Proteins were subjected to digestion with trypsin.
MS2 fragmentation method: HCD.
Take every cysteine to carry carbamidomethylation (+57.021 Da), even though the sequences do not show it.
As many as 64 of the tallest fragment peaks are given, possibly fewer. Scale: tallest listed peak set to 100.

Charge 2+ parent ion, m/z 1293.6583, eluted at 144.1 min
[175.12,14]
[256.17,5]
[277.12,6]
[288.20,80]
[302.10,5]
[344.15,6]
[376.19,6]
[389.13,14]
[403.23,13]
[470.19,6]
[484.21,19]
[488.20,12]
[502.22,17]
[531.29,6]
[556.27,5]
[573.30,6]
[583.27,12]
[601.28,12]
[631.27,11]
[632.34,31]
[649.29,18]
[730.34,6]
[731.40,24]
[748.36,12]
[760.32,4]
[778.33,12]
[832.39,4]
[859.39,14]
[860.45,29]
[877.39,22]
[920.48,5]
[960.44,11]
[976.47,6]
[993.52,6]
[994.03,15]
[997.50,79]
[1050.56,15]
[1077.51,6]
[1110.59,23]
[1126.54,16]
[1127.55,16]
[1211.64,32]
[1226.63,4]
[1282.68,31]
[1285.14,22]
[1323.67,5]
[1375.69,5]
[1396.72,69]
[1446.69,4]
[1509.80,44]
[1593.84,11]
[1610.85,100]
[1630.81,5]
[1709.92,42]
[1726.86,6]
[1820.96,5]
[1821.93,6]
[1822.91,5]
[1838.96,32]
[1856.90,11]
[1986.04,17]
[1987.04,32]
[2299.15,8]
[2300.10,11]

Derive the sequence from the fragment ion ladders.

The precursor's neutral mass is 2585.302 Da, given m/z 1293.6583 and charge 2+.

We read the y series from the C-terminus, starting from water plus a proton (19.018):
y1 175.12: +156.10 = R
y2 288.20: +113.08 = L/I
y3 403.23: +115.03 = D
y4 531.29: +128.06 = Q
y5 632.34: +101.05 = T
y6 731.40: +99.06 = V
y7 860.45: +129.05 = E
y8 997.50: +137.05 = H
y9 1110.59: +113.09 = L/I
y10 1211.64: +101.05 = T
y11 1282.68: +71.04 = A
y12 1396.72: +114.04 = N
y13 1509.80: +113.08 = L/I
y14 1610.85: +101.05 = T
y15 1709.92: +99.07 = V
y16 1838.96: +129.04 = E
y17 1986.04: +147.08 = F
What remains between the final y ion and the whole peptide (MH+)? 600.27 = residues not identified by this step

b ions read from the N-terminal end; the starting point is a proton (1.007):
b? 488.20: +487.19 = residues not identified by this step
b? 601.28: +113.08 = L/I
b? 748.36: +147.08 = F
b? 877.39: +129.03 = E
b? 976.47: +99.08 = V
b? 1077.51: +101.04 = T
b? 1375.69: +298.18 = residues not identified by this step

Sequence with mass gaps: [gap 487.19]LFEVTLNATLHEVTQDLR. L stands for leucine or isoleucine, which have the same mass.

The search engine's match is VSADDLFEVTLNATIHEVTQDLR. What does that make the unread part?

487.19 Da is VSADD, whose residues add up to 487.191.
Calculated mass 2585.297 Da; observed 2585.302 Da.

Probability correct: 0.99
Ions assigned:
  175.12 y1
  277.12 FE internal
  288.20 y2
  302.10 ADD internal
  344.15 DDL internal
  376.19 DLF internal
  389.13 SADD internal
  403.23 y3
  470.19 b5-H2O
  488.20 b5
  531.29 y4
  583.27 b6-H2O
  601.28 b6
  632.34 y5
  730.34 b7-H2O
  731.40 y6
  748.36 b7
  859.39 b8-H2O
  860.45 y7
  877.39 b8
  976.47 b9
  993.52 y17^2
  997.50 y8
  1077.51 b10
  1110.59 y9
  1211.64 y10
  1282.68 y11
  1285.14 p-NH3^2
  1375.69 b13
  1396.72 y12
  1509.80 y13
  1593.84 y14-NH3
  1610.85 y14
  1709.92 y15
  1726.86 b16
  1820.96 y16-H2O
  1821.93 y16-NH3
  1838.96 y16
  1986.04 y17
  1987.04 y17 iso1
  2299.15 b21